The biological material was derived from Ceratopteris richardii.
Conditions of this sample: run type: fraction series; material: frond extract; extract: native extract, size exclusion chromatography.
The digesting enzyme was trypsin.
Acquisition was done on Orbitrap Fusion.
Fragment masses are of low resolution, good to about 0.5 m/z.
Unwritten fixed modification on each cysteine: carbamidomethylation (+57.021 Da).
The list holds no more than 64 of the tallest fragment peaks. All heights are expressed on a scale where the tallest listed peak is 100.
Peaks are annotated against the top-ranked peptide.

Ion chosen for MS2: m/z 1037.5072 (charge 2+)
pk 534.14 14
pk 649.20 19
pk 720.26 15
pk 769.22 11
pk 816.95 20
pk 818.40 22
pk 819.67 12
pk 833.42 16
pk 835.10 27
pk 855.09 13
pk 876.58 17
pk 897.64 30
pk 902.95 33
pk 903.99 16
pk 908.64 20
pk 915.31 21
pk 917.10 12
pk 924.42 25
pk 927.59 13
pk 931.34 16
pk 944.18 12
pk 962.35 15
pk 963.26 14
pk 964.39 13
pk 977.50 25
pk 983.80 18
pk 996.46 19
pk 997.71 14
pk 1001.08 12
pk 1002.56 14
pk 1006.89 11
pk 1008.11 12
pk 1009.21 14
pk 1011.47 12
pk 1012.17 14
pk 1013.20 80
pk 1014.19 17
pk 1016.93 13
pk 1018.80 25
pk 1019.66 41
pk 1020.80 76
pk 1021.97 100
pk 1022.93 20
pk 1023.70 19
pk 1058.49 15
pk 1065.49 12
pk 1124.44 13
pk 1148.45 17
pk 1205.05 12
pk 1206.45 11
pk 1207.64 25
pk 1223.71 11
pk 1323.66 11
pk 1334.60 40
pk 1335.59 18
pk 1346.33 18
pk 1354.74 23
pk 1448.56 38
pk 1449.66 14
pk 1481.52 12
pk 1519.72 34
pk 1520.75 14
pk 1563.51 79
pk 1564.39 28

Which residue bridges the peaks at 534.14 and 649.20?
Peak-to-peak difference 115.06; matches aspartate (D), residue mass 115.03.

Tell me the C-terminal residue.
The residue is arginine (R).

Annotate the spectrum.
534.14 [y4], 649.20 [y5], 720.26 [y6], 816.95 [y14^2], 833.42 [y7], 917.10 [y16^2], 962.35 [y8], 1148.45 [y9], 1223.71 [b11-H2O], 1334.60 [y11], 1335.59 [y11 13C], 1354.74 [b12], 1448.56 [y12], 1449.66 [y12 13C], 1519.72 [y13], 1520.75 [y13 13C]

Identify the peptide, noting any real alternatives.
LQSLLANGEWELADEETR - almost certain

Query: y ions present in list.
y4, y5, y6, y7, y8, y9, y11, y12, y13, y14 and y16.